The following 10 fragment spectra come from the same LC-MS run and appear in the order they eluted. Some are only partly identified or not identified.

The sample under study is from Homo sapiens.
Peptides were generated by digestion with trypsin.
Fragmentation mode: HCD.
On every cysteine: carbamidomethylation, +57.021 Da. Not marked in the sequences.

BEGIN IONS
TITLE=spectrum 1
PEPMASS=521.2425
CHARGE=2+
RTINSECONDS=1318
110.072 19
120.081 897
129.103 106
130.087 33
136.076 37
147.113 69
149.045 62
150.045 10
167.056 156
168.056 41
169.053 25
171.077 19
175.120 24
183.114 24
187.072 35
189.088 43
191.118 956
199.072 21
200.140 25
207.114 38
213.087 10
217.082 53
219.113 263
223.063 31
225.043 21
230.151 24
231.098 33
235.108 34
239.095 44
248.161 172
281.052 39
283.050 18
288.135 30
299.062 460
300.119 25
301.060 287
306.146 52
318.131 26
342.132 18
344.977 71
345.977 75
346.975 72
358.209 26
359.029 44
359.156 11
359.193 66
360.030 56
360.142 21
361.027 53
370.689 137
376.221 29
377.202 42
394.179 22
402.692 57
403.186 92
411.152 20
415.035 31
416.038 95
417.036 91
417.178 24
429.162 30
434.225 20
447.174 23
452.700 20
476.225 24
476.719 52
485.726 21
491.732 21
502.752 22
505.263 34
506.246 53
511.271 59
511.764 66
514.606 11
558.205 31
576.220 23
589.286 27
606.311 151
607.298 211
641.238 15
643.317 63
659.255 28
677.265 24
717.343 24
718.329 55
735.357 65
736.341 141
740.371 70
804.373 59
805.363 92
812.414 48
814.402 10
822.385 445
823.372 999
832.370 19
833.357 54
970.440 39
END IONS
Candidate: AFSETEQ(+0.98)TK
Estimated probability: 0.99
Mass error: +4.1 ppm; Cleavages seen: 8 of 8
Matched peaks: Imm-F = 120.081, y(1)-H2O = 129.103, y(1)-NH3 = 130.087, y(1) = 147.113, int(SE-CO) = 189.088, a(2) = 191.118, int(SE-H2O) = 199.072, int(FS-CO) = 207.114, int(ET-H2O) = 213.087, int(SE) = 217.082, b(2) = 219.113, y(2)-H2O = 230.151, int(ET) = 231.098, int(FS) = 235.108, y(2) = 248.161, b(3)-H2O = 288.135, int(SET-H2O) = 300.119, b(3) = 306.146, int(SET) = 318.131, int(ETE-H2O) = 342.132, y(3)-H2O = 359.193, int(ETE) = 360.142, y(3) = 377.202, y(7)-H2O^2+ = 403.186, b(4)-H2O = 417.178, int(SETE) = 447.174, y(8)-H2O^2+ = 476.719, y(8)^2+ = 485.726, y(4) = 506.246, y(5)-H2O = 589.286, y(5) = 607.298, y(6)-H2O = 718.329, y(6) = 736.341, y(7)-H2O = 805.363, y(7) = 823.372, y(8) = 970.440

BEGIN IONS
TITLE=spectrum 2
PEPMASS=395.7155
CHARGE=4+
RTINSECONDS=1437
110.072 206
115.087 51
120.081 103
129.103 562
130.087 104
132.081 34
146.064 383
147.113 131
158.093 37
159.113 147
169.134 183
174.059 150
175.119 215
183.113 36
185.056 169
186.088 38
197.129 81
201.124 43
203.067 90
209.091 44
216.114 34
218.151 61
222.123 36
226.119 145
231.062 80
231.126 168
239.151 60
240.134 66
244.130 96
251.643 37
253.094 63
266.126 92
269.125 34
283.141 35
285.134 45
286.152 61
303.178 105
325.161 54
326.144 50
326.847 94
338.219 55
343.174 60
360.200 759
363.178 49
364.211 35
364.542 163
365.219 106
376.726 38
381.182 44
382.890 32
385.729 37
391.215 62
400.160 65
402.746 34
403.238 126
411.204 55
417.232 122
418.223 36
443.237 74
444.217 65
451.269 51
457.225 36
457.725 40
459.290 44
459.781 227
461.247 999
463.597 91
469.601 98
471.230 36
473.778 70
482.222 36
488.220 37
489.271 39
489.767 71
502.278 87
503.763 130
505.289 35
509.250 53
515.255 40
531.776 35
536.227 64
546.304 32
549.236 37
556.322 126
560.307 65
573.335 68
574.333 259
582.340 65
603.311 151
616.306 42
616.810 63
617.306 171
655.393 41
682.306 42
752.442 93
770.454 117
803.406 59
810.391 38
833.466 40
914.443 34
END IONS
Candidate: (+43.01)-MNKHQKPVLTGQR
Estimated probability: 0.90
Mass error: -5.3 ppm; Cleavages seen: 8 of 12
Matched peaks: Imm-H = 110.072, y(1)-NH3 = 158.093, int(PV-CO) = 169.134, y(1) = 175.119, int(GQ) = 186.088, int(PV) = 197.129, y(4)-H2O^2+ = 222.123, y(4)^2+ = 231.126, int(HQ) = 266.126, y(2)-NH3 = 286.152, y(2) = 303.178, y(3)-NH3 = 343.174, y(3) = 360.200, y(7)-H2O^2+ = 376.726, y(7)^2+ = 385.729, precursor-H2O^4+ = 391.215, b(3)-NH3 = 400.160, y(4)-H2O = 443.237, y(4)-NH3 = 444.217, y(4) = 461.247, b(8)^2+ = 503.763, y(9)-NH3^2+ = 505.289, y(5)-H2O = 556.322, b(9)^2+ = 560.307, y(10)-H2O^2+ = 573.335, y(5) = 574.333, y(10)^2+ = 582.340, y(6)-H2O = 655.393, b(5) = 682.306, y(7)-H2O = 752.442, y(7) = 770.454

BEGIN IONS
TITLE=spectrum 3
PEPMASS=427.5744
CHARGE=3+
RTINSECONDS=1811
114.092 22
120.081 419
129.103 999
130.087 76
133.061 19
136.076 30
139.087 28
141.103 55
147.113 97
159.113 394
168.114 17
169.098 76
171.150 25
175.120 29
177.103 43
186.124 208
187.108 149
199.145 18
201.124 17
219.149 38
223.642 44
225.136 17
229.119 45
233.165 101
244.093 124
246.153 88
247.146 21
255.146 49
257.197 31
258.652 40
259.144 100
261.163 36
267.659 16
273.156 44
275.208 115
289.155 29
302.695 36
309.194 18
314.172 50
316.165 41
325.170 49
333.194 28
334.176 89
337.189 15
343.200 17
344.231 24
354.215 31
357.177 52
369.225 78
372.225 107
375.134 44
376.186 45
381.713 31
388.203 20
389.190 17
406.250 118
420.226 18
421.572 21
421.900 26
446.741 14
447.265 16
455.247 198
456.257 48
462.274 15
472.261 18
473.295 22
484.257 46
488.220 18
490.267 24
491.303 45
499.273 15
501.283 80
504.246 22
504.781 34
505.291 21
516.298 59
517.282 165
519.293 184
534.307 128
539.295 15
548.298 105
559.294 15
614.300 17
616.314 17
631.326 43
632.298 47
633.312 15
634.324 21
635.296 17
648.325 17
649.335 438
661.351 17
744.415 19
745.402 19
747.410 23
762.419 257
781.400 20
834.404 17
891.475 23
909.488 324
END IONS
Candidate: GKSVFLDQMKK
Estimated probability: 0.99
Mass error: +4.3 ppm; Cleavages seen: 9 of 10
Matched peaks: Imm-F = 120.081, y(1)-H2O = 129.103, y(1)-NH3 = 130.087, y(1) = 147.113, int(SV-CO) = 159.113, b(2)-H2O = 168.114, b(2)-NH3 = 169.098, b(2) = 186.124, int(SV) = 187.108, int(LD-CO) = 201.124, int(VF-CO) = 219.149, int(LD) = 229.119, int(DQ) = 244.093, int(VF) = 247.146, b(3)-H2O = 255.146, y(2)-H2O = 257.197, y(4)-NH3^2+ = 259.144, y(4)^2+ = 267.659, b(3) = 273.156, y(2) = 275.208, y(5)-H2O^2+ = 316.165, y(5)^2+ = 325.170, int(SVF) = 334.176, a(4) = 344.231, b(4)-H2O = 354.215, int(LDQ) = 357.177, b(4) = 372.225, int(DQM) = 375.134, int(FLD) = 376.186, y(6)^2+ = 381.713, int(QMK) = 388.203, y(3) = 406.250, precursor-H2O^3+ = 421.572, precursor-NH3^3+ = 421.900, y(7)^2+ = 455.247, int(KSVF) = 462.274, int(LDQM) = 488.220, b(5)-H2O = 501.283, int(FLDQ) = 504.246, y(8)^2+ = 504.781, y(4)-H2O = 516.298, y(4)-NH3 = 517.282, b(5) = 519.293, y(4) = 534.307, y(9)-H2O^2+ = 539.295, y(9)^2+ = 548.298, b(10)-NH3^2+ = 559.294, y(5)-H2O = 631.326, y(5) = 649.335, y(6)-H2O = 744.415, b(7) = 747.410, y(6) = 762.419, y(7)-H2O = 891.475, y(7) = 909.488

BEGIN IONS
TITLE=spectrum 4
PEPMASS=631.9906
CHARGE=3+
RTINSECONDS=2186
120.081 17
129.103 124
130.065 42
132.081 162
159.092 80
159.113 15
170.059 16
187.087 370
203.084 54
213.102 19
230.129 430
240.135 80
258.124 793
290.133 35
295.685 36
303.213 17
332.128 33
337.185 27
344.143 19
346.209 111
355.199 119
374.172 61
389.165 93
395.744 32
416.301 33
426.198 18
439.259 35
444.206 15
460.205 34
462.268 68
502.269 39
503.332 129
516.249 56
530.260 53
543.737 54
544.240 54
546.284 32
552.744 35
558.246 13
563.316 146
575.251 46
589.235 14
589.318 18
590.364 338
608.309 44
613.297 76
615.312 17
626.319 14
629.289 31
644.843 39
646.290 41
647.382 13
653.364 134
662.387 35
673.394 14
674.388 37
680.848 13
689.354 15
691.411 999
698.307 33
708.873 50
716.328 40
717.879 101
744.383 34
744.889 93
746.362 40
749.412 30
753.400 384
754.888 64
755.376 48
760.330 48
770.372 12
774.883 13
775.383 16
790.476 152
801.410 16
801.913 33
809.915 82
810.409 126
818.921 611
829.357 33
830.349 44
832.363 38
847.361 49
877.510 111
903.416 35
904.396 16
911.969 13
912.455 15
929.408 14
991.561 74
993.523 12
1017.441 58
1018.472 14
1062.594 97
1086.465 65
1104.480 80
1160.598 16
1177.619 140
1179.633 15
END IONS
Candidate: AWMAEKDANSVTSSLRK
Estimated probability: 0.99
Mass error: +4.5 ppm; Cleavages seen: 15 of 16
Matched peaks: y(1)-H2O = 129.103, Imm-W = 159.092, int(MA) = 203.084, a(2) = 230.129, b(2) = 258.124, y(5)^2+ = 295.685, y(2) = 303.213, int(MAE) = 332.128, y(6)^2+ = 346.209, b(3) = 389.165, y(7)^2+ = 395.744, y(3) = 416.301, y(8)^2+ = 439.259, int(AEKD) = 444.206, b(4) = 460.205, y(4) = 503.332, b(10)-H2O^2+ = 543.737, b(10)-H2O^2+ isotope = 544.240, y(15)^3+ = 546.284, b(10)^2+ = 552.744, y(11)^2+ = 589.318, y(5) = 590.364, y(16)^3+ = 608.309, precursor-NH3^3+ = 626.319, y(12)-NH3^2+ = 644.843, y(12)^2+ = 653.364, y(6)-H2O = 673.394, y(6)-NH3 = 674.388, y(6) = 691.411, y(13)-H2O^2+ = 708.873, y(13)^2+ = 717.879, y(14)-NH3^2+ = 744.889, y(14)^2+ = 753.400, y(7) = 790.476, y(15)-H2O^2+ = 809.915, y(15)-NH3^2+ = 810.409, y(15)^2+ = 818.921, b(7) = 832.363, y(8) = 877.510, b(8) = 903.416, y(16)^2+ = 911.969, y(9) = 991.561, b(9) = 1017.441, y(10) = 1062.594, b(10)-H2O = 1086.465, b(10) = 1104.480, y(11)-NH3 = 1160.598, y(11) = 1177.619

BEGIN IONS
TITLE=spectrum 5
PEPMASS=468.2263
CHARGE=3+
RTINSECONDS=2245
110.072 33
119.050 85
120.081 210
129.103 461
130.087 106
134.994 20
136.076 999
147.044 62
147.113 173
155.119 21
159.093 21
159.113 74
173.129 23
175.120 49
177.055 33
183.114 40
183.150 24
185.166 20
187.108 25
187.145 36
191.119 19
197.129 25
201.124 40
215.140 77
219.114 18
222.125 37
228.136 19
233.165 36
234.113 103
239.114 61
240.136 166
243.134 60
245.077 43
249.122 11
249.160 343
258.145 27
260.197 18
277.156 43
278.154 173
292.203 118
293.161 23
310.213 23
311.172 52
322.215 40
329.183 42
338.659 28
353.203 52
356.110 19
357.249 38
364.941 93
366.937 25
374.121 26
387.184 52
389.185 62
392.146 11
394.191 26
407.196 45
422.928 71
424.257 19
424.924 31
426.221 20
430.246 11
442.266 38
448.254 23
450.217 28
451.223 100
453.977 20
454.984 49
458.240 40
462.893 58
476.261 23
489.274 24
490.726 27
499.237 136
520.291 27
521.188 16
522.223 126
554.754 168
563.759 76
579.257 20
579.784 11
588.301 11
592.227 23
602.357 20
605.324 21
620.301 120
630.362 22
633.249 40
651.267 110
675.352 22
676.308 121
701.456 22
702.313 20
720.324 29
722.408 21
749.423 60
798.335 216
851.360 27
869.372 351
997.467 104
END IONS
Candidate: YLEKAFEDEMK
Estimated probability: 0.99
Mass error: +6.0 ppm; Cleavages seen: 10 of 10
Matched peaks: Imm-F = 120.081, y(1)-H2O = 129.103, y(1)-NH3 = 130.087, Imm-Y = 136.076, y(1) = 147.113, int(AF-CO) = 191.119, int(LE-CO) = 215.140, int(AF) = 219.114, int(EK-H2O) = 240.136, int(LE) = 243.134, int(ED) = 245.077, a(2) = 249.160, int(EK) = 258.145, b(2) = 277.156, y(2) = 278.154, int(EKA-H2O) = 311.172, int(EKA) = 329.183, int(EDE-H2O) = 356.110, int(EDE) = 374.121, y(3)-H2O = 389.185, int(FED) = 392.146, y(3) = 407.196, int(LEKA) = 442.266, y(8)-NH3^2+ = 490.726, y(8)^2+ = 499.237, int(FEDE) = 521.188, y(4) = 522.223, y(9)^2+ = 563.759, b(5)-NH3 = 588.301, b(5) = 605.324, y(10)^2+ = 620.301, y(5) = 651.267, y(6) = 798.335, y(7)-H2O = 851.360, y(7) = 869.372, y(8) = 997.467

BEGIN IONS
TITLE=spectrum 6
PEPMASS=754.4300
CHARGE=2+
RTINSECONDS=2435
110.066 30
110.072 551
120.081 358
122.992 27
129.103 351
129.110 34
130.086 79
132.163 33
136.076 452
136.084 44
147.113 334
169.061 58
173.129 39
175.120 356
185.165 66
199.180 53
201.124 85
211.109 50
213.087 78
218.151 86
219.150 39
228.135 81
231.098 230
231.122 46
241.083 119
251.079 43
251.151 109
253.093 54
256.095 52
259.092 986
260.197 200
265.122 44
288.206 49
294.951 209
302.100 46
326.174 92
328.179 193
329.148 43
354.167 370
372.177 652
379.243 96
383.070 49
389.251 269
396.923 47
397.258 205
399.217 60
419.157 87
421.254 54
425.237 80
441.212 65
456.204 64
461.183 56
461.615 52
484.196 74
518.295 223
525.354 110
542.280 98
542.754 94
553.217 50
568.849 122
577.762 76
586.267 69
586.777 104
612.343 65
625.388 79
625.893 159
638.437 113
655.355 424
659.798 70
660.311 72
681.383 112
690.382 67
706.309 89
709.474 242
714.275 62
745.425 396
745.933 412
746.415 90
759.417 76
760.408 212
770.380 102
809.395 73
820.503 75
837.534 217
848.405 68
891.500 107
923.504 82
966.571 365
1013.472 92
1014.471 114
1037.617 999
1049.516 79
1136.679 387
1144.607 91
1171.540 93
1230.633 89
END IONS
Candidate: EELVAEQAIKHLK
Estimated probability: 0.50
Other possibilities: EELVAEQALKHLK, 0.50
I/L variants: identical fragment masses.
Matched peaks for the leading candidate: Imm-H = 110.072, y(1)-H2O = 129.103, y(1)-NH3 = 130.086, y(1) = 147.113, a(2) = 231.098, b(2)-H2O = 241.083, int(HL) = 251.151, b(2) = 259.092, y(2) = 260.197, int(AEQ) = 329.148, b(3)-H2O = 354.167, b(3) = 372.177, y(3) = 397.258, y(4) = 525.354, b(5) = 542.280, y(10)^2+ = 568.849, y(11)^2+ = 625.388, y(5) = 638.437, b(12)^2+ = 681.383, y(6) = 709.474, precursor-H2O^2+ = 745.425, precursor-H2O^2+ isotope = 745.933, y(7)-NH3 = 820.503, y(7) = 837.534, y(8) = 966.571, y(9) = 1037.617, y(10) = 1136.679, b(11)-H2O = 1230.633

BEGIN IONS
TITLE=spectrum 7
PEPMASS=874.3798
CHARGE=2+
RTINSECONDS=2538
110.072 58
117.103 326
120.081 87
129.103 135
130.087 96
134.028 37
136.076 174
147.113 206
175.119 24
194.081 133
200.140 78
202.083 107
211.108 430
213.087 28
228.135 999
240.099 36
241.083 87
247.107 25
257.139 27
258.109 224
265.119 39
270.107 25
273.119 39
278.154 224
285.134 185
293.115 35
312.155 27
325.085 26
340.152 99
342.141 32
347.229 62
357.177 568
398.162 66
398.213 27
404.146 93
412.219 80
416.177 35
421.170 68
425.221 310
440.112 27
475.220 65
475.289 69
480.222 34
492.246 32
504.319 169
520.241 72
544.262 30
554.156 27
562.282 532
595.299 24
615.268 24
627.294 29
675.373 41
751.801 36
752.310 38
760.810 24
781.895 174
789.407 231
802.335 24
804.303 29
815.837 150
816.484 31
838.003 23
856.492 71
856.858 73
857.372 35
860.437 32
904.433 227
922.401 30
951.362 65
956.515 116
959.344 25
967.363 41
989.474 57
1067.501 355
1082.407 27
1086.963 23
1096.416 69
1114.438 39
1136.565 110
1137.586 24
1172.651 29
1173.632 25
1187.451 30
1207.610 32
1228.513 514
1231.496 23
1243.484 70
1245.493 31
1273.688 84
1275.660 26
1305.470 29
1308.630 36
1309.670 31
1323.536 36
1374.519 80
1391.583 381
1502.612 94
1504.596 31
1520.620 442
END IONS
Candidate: VQEYCYDN(+0.98)IHFMK
Estimated probability: 0.99
Mass error: +3.9 ppm; Cleavages seen: 7 of 12
Matched peaks: Imm-H = 110.072, Imm-F = 120.081, y(1)-H2O = 129.103, y(1)-NH3 = 130.087, Imm-Y = 136.076, y(1) = 147.113, a(2) = 200.140, b(2)-NH3 = 211.108, b(2) = 228.135, int(QE-H2O) = 240.099, int(HF-CO) = 257.139, int(QE) = 258.109, int(EY-CO) = 265.119, y(2) = 278.154, int(HF) = 285.134, int(EY) = 293.115, b(3)-NH3 = 340.152, b(3) = 357.177, int(HFM) = 416.177, int(QEY) = 421.170, y(3) = 425.221, a(4) = 492.246, b(4) = 520.241, int(CYDN(+0.98)) = 554.156, y(4) = 562.282, y(11)^2+ = 760.810, y(12)-H2O^2+ = 815.837, y(9) = 1228.513, b(10) = 1323.536, y(10) = 1391.583, y(11)-H2O = 1502.612, y(11) = 1520.620

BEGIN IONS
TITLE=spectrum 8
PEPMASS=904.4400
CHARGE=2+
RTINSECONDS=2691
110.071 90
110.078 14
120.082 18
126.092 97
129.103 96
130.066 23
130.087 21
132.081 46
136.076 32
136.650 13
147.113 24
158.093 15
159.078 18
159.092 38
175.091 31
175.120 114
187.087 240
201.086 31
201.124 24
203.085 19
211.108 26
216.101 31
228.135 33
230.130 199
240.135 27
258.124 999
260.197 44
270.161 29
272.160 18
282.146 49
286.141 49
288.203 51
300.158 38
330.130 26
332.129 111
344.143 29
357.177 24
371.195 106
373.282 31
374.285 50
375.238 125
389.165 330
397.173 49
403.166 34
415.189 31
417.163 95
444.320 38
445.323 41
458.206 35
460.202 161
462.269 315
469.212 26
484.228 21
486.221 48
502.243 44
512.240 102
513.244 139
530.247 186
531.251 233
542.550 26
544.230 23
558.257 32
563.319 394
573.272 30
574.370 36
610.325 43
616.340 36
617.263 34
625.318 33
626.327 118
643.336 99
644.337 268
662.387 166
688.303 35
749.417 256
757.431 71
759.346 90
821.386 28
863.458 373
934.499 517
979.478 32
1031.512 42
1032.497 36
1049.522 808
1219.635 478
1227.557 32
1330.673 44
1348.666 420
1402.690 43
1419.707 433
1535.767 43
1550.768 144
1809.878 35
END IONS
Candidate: AWMAEK(+42.01)DANSVTSSLR
Estimated probability: 0.99
Mass error: +4.6 ppm; Cleavages seen: 14 of 15
Matched peaks: Imm-K(ac)-NH3 = 126.092, y(1)-NH3 = 158.093, Imm-W = 159.092, int(MA-CO) = 175.091, y(1) = 175.120, int(AE) = 201.086, int(VT) = 201.124, int(MA) = 203.085, a(2) = 230.130, b(2) = 258.124, int(EK(+42.01)-CO) = 272.160, int(EK(+42.01)-H2O) = 282.146, int(K(+42.01)D) = 286.141, y(2) = 288.203, int(EK(+42.01)) = 300.158, int(MAE) = 332.129, int(K(+42.01)DA) = 357.177, int(AEK(+42.01)) = 371.195, y(3) = 375.238, b(3) = 389.165, b(4) = 460.202, y(4) = 462.269, int(AEK(+42.01)D) = 486.221, y(5) = 563.319, y(11)^2+ = 610.325, y(6) = 662.387, y(7) = 749.417, b(6) = 759.346, y(8) = 863.458, y(9) = 934.499, y(10)-H2O = 1031.512, y(10)-NH3 = 1032.497, y(10) = 1049.522, y(11) = 1219.635, b(11)-H2O = 1227.557, y(12)-H2O = 1330.673, y(12) = 1348.666, y(13)-NH3 = 1402.690, y(13) = 1419.707, y(14) = 1550.768

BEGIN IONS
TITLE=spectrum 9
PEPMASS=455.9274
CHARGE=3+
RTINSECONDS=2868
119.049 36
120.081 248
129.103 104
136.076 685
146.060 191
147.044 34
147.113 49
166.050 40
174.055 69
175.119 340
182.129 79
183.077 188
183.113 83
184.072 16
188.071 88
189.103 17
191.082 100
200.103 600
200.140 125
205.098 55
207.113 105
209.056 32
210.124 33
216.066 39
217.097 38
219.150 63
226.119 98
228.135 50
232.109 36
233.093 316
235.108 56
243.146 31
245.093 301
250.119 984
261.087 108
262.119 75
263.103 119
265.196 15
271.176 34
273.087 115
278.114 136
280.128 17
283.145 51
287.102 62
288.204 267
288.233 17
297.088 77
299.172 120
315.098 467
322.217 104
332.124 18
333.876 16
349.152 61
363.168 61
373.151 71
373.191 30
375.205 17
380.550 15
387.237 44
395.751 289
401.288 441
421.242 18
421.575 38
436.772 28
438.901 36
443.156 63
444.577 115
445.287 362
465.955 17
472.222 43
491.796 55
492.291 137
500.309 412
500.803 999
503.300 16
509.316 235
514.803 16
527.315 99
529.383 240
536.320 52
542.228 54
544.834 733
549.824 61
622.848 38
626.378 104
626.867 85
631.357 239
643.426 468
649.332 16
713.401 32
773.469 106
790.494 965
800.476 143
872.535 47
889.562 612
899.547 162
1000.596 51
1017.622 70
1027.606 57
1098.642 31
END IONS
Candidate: NYAQVFNKLIR
Estimated probability: 0.99
Mass error: +2.9 ppm; Cleavages seen: 9 of 10
Matched peaks: Imm-F = 120.081, Imm-Y = 136.076, y(1) = 175.119, int(AQ) = 200.103, int(QV-CO) = 200.140, int(YA-CO) = 207.113, int(QV) = 228.135, int(YA) = 235.108, int(NK) = 243.146, a(2) = 250.119, b(2)-NH3 = 261.087, int(FN) = 262.119, y(4)^2+ = 265.196, y(2)-NH3 = 271.176, b(2) = 278.114, y(2) = 288.204, int(AQV) = 299.172, y(5)^2+ = 322.217, b(3)-NH3 = 332.124, b(3) = 349.152, int(YAQ) = 363.168, int(QVF) = 375.205, y(6)-NH3^2+ = 387.237, y(6)^2+ = 395.751, y(3) = 401.288, y(7)-NH3^2+ = 436.772, y(7)^2+ = 445.287, y(8)-NH3^2+ = 500.803, int(FNKL) = 503.300, y(8)^2+ = 509.316, y(4) = 529.383, y(9)-NH3^2+ = 536.320, y(9)^2+ = 544.834, y(5) = 643.426, y(6)-NH3 = 773.469, y(6) = 790.494, y(7)-NH3 = 872.535, y(7) = 889.562, y(8)-NH3 = 1000.596, y(8) = 1017.622

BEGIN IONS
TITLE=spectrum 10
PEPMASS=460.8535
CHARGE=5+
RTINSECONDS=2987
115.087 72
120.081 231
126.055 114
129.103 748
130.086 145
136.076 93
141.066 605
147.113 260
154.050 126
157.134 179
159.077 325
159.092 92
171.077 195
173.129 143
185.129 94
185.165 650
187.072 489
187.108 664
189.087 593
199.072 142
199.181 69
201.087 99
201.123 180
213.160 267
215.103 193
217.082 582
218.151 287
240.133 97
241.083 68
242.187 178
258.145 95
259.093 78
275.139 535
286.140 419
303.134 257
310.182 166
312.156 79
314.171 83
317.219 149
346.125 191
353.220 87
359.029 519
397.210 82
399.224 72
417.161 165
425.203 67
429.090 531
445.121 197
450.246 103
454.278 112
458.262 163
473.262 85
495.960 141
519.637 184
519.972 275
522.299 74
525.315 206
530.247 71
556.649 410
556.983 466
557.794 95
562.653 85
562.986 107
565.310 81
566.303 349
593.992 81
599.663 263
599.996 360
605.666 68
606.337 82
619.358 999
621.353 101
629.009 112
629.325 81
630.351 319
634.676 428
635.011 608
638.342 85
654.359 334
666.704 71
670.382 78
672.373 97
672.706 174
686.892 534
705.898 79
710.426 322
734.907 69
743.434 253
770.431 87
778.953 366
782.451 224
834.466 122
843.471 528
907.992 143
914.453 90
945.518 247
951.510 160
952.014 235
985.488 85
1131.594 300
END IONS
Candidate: ADVLSEEAILKWYKEAHVAK
Estimated probability: 0.99
Mass error: +4.3 ppm; Cleavages seen: 18 of 19
Matched peaks: y(1)-H2O = 129.103, y(1)-NH3 = 130.086, Imm-Y = 136.076, y(1) = 147.113, a(2) = 159.077, Imm-W = 159.092, b(2) = 187.072, y(2)-NH3 = 201.123, y(2) = 218.151, a(3) = 258.145, b(3) = 286.140, int(EAI) = 314.171, y(3) = 317.219, int(SEE) = 346.125, b(4) = 399.224, int(SEEA) = 417.161, y(4) = 454.278, y(11)^3+ = 458.262, y(8)^2+ = 473.262, y(12)^3+ = 495.960, y(13)^3+ = 519.637, y(13)^3+ isotope = 519.972, y(5) = 525.315, y(9)-NH3^2+ = 557.794, y(14)^3+ = 562.653, y(14)^3+ isotope = 562.986, y(9)^2+ = 566.303, y(15)^3+ = 605.666, int(KWYK) = 606.337, y(10)^2+ = 630.351, y(16)^3+ = 634.676, y(16)^3+ isotope = 635.011, y(6) = 654.359, y(17)^3+ = 672.373, y(17)^3+ isotope = 672.706, y(11)^2+ = 686.892, y(12)^2+ = 743.434, y(13)^2+ = 778.953, y(7) = 782.451, y(14)-H2O^2+ = 834.466, y(14)^2+ = 843.471, y(15)^2+ = 907.992, y(8) = 945.518, y(16)^2+ = 951.510, y(16)^2+ isotope = 952.014, y(9) = 1131.594